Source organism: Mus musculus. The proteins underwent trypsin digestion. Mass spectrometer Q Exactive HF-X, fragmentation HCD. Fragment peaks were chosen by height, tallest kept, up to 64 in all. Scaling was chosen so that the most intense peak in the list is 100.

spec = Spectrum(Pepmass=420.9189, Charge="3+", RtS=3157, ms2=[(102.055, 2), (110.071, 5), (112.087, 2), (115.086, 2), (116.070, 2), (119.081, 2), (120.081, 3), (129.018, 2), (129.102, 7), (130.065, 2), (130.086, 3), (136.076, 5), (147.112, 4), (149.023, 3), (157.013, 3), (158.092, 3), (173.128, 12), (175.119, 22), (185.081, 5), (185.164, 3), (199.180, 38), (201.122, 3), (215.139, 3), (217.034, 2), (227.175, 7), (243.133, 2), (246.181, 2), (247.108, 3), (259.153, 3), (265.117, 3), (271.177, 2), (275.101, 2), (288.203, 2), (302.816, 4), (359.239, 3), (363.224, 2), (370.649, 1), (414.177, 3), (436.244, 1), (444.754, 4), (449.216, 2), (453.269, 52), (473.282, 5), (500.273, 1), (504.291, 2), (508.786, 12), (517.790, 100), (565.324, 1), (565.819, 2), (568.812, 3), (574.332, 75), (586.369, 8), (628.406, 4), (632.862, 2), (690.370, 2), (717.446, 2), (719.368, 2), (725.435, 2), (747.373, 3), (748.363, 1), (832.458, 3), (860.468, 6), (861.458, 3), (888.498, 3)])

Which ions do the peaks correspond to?
m/z 175.119: y1 +R
m/z 288.203: y2 +L
m/z 359.239: y3 +A
m/z 473.282: y4 +N
m/z 586.369: y5 +L
m/z 453.269: y7^2 +YR
m/z 517.790: y8^2 +E
m/z 574.332: y9^2 +L
m/z 227.175: b2 +LL
m/z 158.092: y1-NH3
m/z 271.177: y2-NH3
m/z 725.435: y6-NH3
m/z 363.224: y6-NH3^2
m/z 888.498: y7-NH3
m/z 444.754: y7-NH3^2
m/z 508.786: y8-H2O^2
m/z 565.324: y9-H2O^2
m/z 565.819: y9-NH3^2
m/z 199.180: a2
m/z 215.139: internal LE-CO
m/z 243.133: internal LE
m/z 449.216: internal EYR
m/z 102.055: imm. E
m/z 112.087: imm. R-NH3
m/z 136.076: imm. Y

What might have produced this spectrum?
1) LLEYRLNALR	confident, 99%

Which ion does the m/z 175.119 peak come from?
The peak at m/z 175.119 is y1: the last residue (R), charge 1+.

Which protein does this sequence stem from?
HECT domain E3 ubiquitin protein ligase 4 (Hectd4, E9Q2E4), residues 92 to 101.